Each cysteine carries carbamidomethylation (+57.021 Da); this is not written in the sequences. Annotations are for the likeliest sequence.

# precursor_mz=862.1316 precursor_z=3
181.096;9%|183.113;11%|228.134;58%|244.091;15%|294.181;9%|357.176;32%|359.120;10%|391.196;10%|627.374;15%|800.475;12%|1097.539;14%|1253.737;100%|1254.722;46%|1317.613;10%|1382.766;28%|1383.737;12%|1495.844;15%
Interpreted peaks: y6 at 800.48; y11 at 1253.74; y11++ at 627.37; y12 at 1382.77; y13 at 1495.84; b2 at 228.13; b3 at 391.20; internal-DQ at 244.09; internal-DQL at 357.18; internal-DDQ at 359.12
Top hit: LNYQVDDQLLEPSVVAHQFLKK
Confidence in the match: 0.90
Alternatives: -
Mods: none
Explained intensity: 73%
Protein match: Osmoprotectant ABC transporter substrate-binding protein (IGS65_007395, A0AAX1K1X3)
Location: 281-302
Neutral mass: 2583.373 Da
Stretches of unproven order: L1-N2, Q4-L9, P12-A16, H17-K22

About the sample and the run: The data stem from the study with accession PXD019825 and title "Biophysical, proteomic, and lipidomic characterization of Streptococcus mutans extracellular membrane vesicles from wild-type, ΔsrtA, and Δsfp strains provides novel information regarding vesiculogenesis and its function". Taxon: Streptococcus mutans serotype C. Sample details: material: cytoplasmic membrane; medium: Terleckyj defined medium; genotype: sfp deletion. Proteolysis was carried out with trypsin. The spectra were recorded on Q Exactive HF.